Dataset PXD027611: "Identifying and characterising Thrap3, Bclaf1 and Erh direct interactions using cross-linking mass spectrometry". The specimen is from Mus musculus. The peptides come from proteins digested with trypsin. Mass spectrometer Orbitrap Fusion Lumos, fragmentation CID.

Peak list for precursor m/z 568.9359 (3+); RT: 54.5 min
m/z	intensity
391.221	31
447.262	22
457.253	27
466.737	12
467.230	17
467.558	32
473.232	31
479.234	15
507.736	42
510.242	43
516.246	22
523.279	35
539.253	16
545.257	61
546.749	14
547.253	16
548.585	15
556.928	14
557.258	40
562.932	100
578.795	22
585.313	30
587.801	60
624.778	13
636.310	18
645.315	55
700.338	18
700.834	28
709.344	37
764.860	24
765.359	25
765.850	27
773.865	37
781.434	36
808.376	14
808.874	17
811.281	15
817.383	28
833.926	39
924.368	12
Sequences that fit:
  ASEQDELLPVQGGPAR, carrying a calcium ion in place of two protons (+37.947 Da) at an undetermined site (90%)
Organism: Mus musculus
Assignments:
391.221	31	y8++
447.262	22	n/a
457.253	27	y5
466.737	12	n/a
467.230	17	n/a
467.558	32	n/a
473.232	31	y13+++
479.234	15	n/a
507.736	42	n/a
510.242	43	n/a
516.246	22	y14+++
523.279	35	n/a
539.253	16	n/a
545.257	61	y15+++
546.749	14	n/a
547.253	16	n/a
548.585	15	n/a
556.928	14	n/a
557.258	40	n/a
562.932	100	parent-H2O+++
578.795	22	y11-H2O++
585.313	30	y6
587.801	60	y11++
624.778	13	n/a
636.310	18	y12-H2O++
645.315	55	y12++
700.338	18	y13-H2O++
700.834	28	y13-NH3++
709.344	37	y13++
764.860	24	y14-H2O++
765.359	25	y14-NH3++
765.850	27	n/a
773.865	37	y14++
781.434	36	y8
808.376	14	y15-H2O++
808.874	17	y15-NH3++
811.281	15	b7
817.383	28	y15++
833.926	39	n/a
924.368	12	b8